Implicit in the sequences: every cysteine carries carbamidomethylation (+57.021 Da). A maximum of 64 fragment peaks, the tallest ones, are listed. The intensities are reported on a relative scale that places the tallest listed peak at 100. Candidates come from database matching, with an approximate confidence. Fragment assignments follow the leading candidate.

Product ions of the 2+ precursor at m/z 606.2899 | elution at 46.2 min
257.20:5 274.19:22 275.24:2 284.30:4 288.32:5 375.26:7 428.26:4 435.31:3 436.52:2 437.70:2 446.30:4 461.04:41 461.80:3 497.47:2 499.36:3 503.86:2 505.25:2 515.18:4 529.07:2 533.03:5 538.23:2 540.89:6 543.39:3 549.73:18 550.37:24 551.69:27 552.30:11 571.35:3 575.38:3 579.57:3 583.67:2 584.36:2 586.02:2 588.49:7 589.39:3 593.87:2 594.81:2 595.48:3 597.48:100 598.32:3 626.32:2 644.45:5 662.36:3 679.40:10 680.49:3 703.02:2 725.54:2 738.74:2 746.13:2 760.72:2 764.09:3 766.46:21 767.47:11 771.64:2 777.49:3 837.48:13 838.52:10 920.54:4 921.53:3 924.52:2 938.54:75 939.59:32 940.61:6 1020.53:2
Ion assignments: b2 = 274.19; y2 = 288.32; b3 = 375.26; b4-H2O = 428.26; y3 = 435.31; b4 = 446.30; y8-H2O++ = 461.04; y9++ = 549.73; y4 = 550.37; prec-H2O++ = 597.48; y5 = 679.40; y5 isotope = 680.49; y6 = 766.46; y6 isotope = 767.47; b7 = 777.49; y7 = 837.48; y8-H2O = 920.54; y8 = 938.54; y8 isotope = 939.59
Top hit: ICTASEN(deam)FLR, probability 99%
Mods: deamidation on N7
Chemical formula: C51H82N14O18S
Error: +0.0 ppm
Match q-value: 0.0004
From protein: Neuronal membrane glycoprotein M6-a (Gpm6a, P35802)
Protein positions: 191-200
Species: Mus musculus

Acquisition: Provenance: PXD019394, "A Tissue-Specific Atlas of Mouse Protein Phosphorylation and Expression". The sample originates from Mus musculus. Recorded for this sample: run type: fraction series; material: brain; extract: whole proteome, in-gel tryptic digest; fraction: 10. Proteolytic enzyme: trypsin. MS instrument: LTQ Orbitrap | fragmentation: CID. Fragment tolerance: 0.5 m/z.